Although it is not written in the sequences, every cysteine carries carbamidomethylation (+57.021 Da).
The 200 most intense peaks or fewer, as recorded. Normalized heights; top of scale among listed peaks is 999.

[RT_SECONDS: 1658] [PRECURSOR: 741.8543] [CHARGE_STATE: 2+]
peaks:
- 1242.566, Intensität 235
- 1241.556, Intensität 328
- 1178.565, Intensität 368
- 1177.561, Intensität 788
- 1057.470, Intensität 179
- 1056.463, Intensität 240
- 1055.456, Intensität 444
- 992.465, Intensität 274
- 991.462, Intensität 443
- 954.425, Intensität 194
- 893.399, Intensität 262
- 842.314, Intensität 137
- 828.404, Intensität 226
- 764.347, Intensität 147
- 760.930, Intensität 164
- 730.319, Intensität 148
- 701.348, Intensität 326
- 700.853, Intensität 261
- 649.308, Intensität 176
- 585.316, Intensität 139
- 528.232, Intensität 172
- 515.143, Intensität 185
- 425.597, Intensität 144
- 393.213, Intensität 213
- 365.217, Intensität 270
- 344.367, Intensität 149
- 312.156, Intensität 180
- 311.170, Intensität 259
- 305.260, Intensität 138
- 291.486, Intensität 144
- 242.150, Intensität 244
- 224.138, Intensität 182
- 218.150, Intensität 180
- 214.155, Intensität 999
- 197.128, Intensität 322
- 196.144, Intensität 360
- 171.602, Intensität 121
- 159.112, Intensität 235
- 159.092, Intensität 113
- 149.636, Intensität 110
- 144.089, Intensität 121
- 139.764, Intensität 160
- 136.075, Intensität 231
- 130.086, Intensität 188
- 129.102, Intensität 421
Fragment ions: 218.15: y2+ +AK, 365.22: y3+ +F, 649.31: y5+ +HM(ox), 1055.46: y8+ +YQD, 528.23: y8++, 1241.56: y10+ +SV, 242.15: b2+ +QI, 129.10: y1-H2O+, 130.09: y1-NH3+, 585.32: y5-CH4SO+, 991.46: y8-CH4SO+, 1177.56: y10-CH4SO+, 224.14: b2-H2O+, 311.17: b3-H2O+, 312.16: b3-NH3+, 954.43: b8-NH3+, 214.16: a2+, 136.08: imm Y, 992.47: y8-CH4SO+ M+1, 1056.46: y8+ M+1, 1057.47: y8+ M+2, 1178.57: y10-CH4SO+ M+1, 1242.57: y10+ M+1
Sequences that fit: {"QISVYQDHM(ox)FAK": "99%"}
Modified residues: oxidation on M9 | Monoisotopic mass: 1481.6973 Da | Explained intensity: 63% | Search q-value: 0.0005 | Protein match: Uncharacterized protein (Fjoh_2543, A5FGU7) | Taxon: Flavobacterium johnsoniae | Order taken from the database: Q1-I2, S3-V4, Y5-D7, H8-M9, A11-K12

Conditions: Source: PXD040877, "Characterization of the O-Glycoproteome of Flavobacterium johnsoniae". The biological material was derived from Flavobacterium johnsoniae UW101. Enzyme: trypsin. Mass spectrometer used: Orbitrap Fusion Lumos.